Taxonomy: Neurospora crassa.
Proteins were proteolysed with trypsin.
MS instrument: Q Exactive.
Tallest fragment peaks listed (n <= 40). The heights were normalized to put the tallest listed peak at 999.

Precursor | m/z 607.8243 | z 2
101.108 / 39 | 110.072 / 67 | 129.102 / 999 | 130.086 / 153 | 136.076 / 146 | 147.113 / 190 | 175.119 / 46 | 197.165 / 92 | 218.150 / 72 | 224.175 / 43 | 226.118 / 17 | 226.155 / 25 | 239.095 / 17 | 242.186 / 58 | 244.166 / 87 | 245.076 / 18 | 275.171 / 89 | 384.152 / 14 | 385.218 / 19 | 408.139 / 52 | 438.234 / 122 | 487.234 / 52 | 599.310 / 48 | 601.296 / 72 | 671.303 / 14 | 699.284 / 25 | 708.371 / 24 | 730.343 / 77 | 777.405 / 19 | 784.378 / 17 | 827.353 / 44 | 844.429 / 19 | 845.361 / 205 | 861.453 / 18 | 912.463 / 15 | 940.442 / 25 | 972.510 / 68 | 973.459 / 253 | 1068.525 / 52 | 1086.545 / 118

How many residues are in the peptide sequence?
10 amino acid residues.

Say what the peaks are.
a1 101.108, y1-18 129.102, y1-17 130.086, imm. Y 136.076, y1 147.113, y2 218.150, b2-18 224.175, b2 242.186, int. DE 245.076, y3 275.171, int. YYG 384.152, int. DEY 408.139, y4 438.234, y8^2 487.234, parent-17^2 599.310, y5 601.296, y6 730.343, b6 777.405, y7-18 827.353, y7 845.361, y8 973.459, b9 1068.525, y9 1086.545

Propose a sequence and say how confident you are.
KLKDEYYGAK
Conf.: confident, 99%
Other contenders: none in contention

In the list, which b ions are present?
b2, b6 and b9.

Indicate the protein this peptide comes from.
Nuclear segregation protein (NCU05304, Q7S8Z6), residues 244 to 253.

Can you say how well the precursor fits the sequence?
-0.2 ppm, based on a calculated m/z of 607.8244.